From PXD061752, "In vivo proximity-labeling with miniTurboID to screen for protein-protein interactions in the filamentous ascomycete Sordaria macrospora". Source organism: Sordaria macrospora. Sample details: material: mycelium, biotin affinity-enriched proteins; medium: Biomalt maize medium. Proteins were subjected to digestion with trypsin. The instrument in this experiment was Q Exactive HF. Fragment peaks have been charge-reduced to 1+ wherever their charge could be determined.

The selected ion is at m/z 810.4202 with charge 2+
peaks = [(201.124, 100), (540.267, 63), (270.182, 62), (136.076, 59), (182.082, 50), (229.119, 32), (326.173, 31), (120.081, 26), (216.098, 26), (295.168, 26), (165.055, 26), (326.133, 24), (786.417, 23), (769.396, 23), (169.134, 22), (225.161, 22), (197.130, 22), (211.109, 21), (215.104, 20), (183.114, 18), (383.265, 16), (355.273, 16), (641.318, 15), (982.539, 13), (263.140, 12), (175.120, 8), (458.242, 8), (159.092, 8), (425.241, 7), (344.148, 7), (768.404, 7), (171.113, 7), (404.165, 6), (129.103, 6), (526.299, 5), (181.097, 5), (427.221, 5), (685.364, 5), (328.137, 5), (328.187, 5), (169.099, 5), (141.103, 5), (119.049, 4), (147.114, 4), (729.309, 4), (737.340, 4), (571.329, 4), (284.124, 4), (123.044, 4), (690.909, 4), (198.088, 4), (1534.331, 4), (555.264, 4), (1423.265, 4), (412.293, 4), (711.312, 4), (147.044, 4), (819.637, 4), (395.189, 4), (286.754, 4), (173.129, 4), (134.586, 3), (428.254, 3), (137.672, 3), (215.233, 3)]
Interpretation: LGVIGMNTPVEVDIY 0.99
Elemental formula: C73H118N16O23S; Calculated mass: 1618.8276 Da; Explained intensity: 47%; Organism: Sordaria macrospora
Fragment matches:
- 136.076: Imm-Y
- 171.113: b2
- 182.082: y1
- 270.182: b3
- 295.168: y2
- 326.133: int. EVD-H2O
- 326.173: int. PVE
- 328.187: int. VEV
- 344.148: int. EVD
- 355.273: a4
- 383.265: b4
- 425.241: int. PVEV
- 427.221: int. TPVE
- 540.267: int. PVEVD
- 571.329: b6
- 685.364: b7
- 768.404: b8-H2O
- 769.396: b8-NH3
- 786.417: b8
- 982.539: b10